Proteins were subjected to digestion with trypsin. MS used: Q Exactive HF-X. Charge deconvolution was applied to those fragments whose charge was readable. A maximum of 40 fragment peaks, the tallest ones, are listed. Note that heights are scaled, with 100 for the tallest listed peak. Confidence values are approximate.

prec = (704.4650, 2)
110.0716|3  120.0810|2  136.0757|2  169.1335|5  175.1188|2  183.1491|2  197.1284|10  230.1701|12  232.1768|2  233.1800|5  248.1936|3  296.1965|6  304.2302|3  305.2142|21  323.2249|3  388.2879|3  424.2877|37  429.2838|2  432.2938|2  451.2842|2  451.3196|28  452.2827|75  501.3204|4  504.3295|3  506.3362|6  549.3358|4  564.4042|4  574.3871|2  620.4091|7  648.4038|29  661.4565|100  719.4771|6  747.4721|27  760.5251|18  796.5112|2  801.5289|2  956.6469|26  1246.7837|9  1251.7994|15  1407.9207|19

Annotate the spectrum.
120.0810: immonium F, 169.1335: internal-PV-CO, 197.1284: internal-PV, 296.1965: internal-PVV, 305.2142: cleaved tag, 424.2877: a1, 451.3196: y1, 452.2827: b1, 506.3362: internal-PVVPL, 549.3358: b2, 564.4042: y2, 620.4091: a3, 648.4038: b3, 661.4565: y3, 719.4771: a4, 747.4721: b4, 760.5251: y4, 956.6469: y6, 1407.9207: precursor

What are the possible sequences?
[TMTpro]-FPVVPLK[TMTpro]
Assignment confidence: 99%

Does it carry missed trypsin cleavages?
None were missed.

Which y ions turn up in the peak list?
y1, y2, y3, y4 and y6.

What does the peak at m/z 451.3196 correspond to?
m/z 451.3196: y1, the last residue (K), charge 1+.

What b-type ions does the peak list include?
b1, b2, b3 and b4.